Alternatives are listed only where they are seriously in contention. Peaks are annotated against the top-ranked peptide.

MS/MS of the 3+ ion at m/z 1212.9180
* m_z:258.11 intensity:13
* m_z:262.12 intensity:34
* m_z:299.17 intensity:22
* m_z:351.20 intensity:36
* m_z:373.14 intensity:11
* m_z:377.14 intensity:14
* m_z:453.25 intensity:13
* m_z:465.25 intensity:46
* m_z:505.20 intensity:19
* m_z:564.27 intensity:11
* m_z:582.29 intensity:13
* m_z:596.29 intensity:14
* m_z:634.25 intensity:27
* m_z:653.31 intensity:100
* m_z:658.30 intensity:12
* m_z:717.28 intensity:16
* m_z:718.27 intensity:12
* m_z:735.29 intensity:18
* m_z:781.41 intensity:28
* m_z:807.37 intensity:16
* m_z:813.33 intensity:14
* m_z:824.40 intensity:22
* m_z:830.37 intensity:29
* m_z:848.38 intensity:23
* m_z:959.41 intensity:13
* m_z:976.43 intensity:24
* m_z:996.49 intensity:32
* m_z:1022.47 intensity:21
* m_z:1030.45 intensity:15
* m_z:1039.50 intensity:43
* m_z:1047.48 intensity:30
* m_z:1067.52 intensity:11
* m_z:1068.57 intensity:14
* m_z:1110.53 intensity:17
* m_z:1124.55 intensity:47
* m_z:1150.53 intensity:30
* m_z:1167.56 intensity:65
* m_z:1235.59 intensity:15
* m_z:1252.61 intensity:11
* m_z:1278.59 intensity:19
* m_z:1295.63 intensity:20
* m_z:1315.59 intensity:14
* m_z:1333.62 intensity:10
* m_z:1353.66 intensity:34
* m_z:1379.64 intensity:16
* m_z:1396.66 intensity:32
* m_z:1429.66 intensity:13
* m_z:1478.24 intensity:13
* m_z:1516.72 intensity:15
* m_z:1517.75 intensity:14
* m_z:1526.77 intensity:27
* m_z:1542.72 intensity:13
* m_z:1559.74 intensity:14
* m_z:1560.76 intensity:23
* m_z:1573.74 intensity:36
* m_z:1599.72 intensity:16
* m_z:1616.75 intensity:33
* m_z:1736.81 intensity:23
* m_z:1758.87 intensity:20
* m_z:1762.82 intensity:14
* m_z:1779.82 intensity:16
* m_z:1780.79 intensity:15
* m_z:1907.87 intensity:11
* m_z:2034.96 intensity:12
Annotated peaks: no assignments
Match: unknown
Precursor neutral mass: 3635.732 Da

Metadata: The analysed material came from Dreissena polymorpha. Digestion of the proteins employed trypsin. Measurements were performed with Q Exactive HF as the instrument.